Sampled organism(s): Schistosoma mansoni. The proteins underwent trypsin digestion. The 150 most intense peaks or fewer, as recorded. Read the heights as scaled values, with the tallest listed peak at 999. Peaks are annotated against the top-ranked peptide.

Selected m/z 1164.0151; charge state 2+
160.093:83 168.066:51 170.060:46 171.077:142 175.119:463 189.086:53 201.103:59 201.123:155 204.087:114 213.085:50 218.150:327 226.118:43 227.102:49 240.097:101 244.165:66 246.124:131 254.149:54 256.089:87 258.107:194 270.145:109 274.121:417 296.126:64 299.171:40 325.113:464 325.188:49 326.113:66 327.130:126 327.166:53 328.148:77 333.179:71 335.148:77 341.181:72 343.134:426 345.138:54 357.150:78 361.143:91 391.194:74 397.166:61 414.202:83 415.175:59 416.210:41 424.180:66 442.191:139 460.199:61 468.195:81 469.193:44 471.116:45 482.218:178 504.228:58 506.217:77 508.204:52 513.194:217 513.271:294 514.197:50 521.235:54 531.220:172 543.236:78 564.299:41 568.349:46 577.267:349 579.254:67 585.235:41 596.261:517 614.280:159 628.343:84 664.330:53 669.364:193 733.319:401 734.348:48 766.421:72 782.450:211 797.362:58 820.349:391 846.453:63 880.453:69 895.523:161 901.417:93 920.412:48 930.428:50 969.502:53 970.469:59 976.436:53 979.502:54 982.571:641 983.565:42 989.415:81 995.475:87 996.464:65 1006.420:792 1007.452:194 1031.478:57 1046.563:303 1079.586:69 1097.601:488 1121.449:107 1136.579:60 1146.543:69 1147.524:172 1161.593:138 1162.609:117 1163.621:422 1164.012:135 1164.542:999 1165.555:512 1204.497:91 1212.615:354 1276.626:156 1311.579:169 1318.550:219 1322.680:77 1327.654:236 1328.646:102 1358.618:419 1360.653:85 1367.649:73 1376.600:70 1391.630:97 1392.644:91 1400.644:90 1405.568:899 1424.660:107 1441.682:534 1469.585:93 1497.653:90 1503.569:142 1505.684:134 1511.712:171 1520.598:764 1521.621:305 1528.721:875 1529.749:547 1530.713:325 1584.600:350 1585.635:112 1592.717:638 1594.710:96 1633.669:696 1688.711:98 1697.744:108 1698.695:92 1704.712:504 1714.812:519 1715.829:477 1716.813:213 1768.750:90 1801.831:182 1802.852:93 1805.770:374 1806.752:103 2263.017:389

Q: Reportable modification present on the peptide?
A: Yes, modified as follows: oxidation on M17.

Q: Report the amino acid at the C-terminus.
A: That is lysine (K).

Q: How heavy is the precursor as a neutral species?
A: Mass (neutral) 2326.016 Da, computed as (m/z − 1.00728) × 2.

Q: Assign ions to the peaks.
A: y2 218.15, y3 333.18, y5 577.27, y7 846.45, y9 1046.56, y10 1161.59, y11 1276.63, y12 1391.63, y13 1505.68, y14 1592.72, b2 274.12, y2-17 201.12, y6-64 669.36, y7-64 782.45, y9-64 982.57, y10-64 1097.60, y11-64 1212.62, y12-64 1327.65, y13-64 1441.68, y14-64 1528.72, y15-64 1714.81, y16-64 1801.83, b3-18 343.13, b5-18 531.22, b17-17^2+ 989.42, a2 246.12, p^2+ 1164.01, y9-64 M+1 983.57, y12-64 M+1 1328.65, y12 M+1 1392.64, y15-64 M+1 1715.83

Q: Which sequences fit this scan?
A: WSSTSWSNDDDSLLRPM[+15.9949]DAK
Conf.: secure, 99%
Could also be: none
Likely also present: DGTSVTAIDSNM[+15.9949]DWSHNFC[+57.0215]R (2+, m/z 1164.98): y1 175.12, y2 335.15, y3 482.22, y4 596.26, y5 733.32, y6 820.35, y12 1584.60